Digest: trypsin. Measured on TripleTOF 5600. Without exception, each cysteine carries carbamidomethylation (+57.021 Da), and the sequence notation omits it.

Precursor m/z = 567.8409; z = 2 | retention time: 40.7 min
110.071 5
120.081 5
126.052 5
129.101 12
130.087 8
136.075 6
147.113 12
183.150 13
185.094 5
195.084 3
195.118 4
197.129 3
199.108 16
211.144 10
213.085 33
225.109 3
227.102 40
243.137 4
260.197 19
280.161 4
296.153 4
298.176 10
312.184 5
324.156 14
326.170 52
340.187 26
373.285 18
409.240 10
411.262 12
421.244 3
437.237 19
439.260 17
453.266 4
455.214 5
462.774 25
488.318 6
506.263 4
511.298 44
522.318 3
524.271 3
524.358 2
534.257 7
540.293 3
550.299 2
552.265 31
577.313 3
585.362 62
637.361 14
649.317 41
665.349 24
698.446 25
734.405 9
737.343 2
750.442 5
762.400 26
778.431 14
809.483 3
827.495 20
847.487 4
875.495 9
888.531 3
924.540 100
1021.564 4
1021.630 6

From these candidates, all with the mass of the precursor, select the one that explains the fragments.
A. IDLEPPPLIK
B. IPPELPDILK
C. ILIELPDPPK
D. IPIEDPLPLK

Final answer: B, IPPELPDILK. Compare the matched b and y ions: 7 for A, 14 for B, 2 for C and 10 for D.

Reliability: very strong
Ion assignments:
| m/z | ion |
|---|---|
| 129.101 | y1-H2O |
| 130.087 | y1-NH3 |
| 147.113 | y1 |
| 183.150 | a2 |
| 199.108 | int. PE-CO |
| 211.144 | b2 |
| 213.085 | int. PD |
| 227.102 | int. PE |
| 260.197 | y2 |
| 324.156 | int. PPE |
| 326.170 | int. LPD |
| 340.187 | int. PEL |
| 373.285 | y3 |
| 437.237 | b4 |
| 455.214 | int. ELPD |
| 462.774 | y8 2+ |
| 488.318 | y4 |
| 511.298 | y9 2+ |
| 552.265 | int. PELPD |
| 585.362 | y5 |
| 649.317 | int. PPELPD |
| 665.349 | int. PELPDI |
| 698.446 | y6 |
| 734.405 | a7 |
| 762.400 | b7 |
| 809.483 | y7-H2O |
| 827.495 | y7 |
| 847.487 | a8 |
| 875.495 | b8 |
| 924.540 | y8 |